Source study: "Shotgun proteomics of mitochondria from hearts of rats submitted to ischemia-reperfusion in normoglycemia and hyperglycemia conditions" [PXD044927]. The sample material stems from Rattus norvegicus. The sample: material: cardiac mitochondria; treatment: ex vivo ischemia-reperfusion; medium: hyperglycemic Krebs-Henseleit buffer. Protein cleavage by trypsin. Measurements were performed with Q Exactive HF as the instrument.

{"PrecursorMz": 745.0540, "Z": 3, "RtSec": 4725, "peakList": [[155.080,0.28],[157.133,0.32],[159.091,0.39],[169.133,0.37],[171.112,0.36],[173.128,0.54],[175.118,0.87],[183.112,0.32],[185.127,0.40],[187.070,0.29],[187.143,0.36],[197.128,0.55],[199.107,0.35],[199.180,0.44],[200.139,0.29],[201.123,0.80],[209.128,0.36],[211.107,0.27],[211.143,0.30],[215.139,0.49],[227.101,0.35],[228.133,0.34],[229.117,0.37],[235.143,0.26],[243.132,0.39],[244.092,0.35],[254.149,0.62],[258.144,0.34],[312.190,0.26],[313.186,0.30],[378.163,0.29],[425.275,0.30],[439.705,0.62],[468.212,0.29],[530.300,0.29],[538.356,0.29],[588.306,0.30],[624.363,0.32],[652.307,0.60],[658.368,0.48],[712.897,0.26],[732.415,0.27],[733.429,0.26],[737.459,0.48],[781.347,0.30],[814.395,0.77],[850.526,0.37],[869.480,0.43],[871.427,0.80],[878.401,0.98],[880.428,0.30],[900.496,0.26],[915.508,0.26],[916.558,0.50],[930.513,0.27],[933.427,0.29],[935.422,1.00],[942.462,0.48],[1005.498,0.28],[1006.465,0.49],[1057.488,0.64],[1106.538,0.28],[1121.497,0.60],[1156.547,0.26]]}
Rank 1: IAQPTLLLYVDAGPETM[Oxidation]TQR
Chance of being right: 99%
Modified residues: oxidation on M17 | Molecular formula: C98H161N25O32S | Precursor mass error: -2.6 ppm | Intensity explained: 45% | Bond coverage: 12 of 19 | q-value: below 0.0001
Assignments:
y1 175.118
y5 652.307
y6 781.347
y7 878.401
y7^2 439.705
y8 935.422
y8^2 468.212
y9 1006.465
y10 1121.497
b2 185.127
b3 313.186
b6 624.363
b7 737.459
b8 850.526
y5-CH4SO 588.306
y8-CH4SO 871.427
y9-CH4SO 942.462
y10-CH4SO 1057.488
y11-CH4SO 1156.547
a2 157.133
internal DAG 244.092
internal PTL 312.190
internal YVD 378.163
internal PTLL 425.275
internal PTLLL 538.356